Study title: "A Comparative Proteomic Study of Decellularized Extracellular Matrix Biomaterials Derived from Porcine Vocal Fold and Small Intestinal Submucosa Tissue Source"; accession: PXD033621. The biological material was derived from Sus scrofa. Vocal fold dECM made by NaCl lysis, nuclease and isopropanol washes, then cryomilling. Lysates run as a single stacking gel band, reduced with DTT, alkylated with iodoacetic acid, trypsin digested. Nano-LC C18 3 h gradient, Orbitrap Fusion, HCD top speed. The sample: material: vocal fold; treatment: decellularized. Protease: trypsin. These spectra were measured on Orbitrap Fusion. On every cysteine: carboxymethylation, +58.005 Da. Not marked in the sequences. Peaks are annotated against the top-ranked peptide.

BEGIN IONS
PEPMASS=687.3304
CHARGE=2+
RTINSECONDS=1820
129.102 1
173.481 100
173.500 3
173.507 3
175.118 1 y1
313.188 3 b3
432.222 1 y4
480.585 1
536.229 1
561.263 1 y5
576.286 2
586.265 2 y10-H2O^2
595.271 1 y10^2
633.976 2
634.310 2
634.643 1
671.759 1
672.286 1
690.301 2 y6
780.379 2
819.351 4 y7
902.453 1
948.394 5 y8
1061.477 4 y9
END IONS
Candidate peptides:
* LAQLEEEEGEAR, 0.99
Formula: C56H92N16O24
Monoisotopic mass: 1372.6470 Da
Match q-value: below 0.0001
Residues whose order the peaks leave open: L1-A2, G9-A11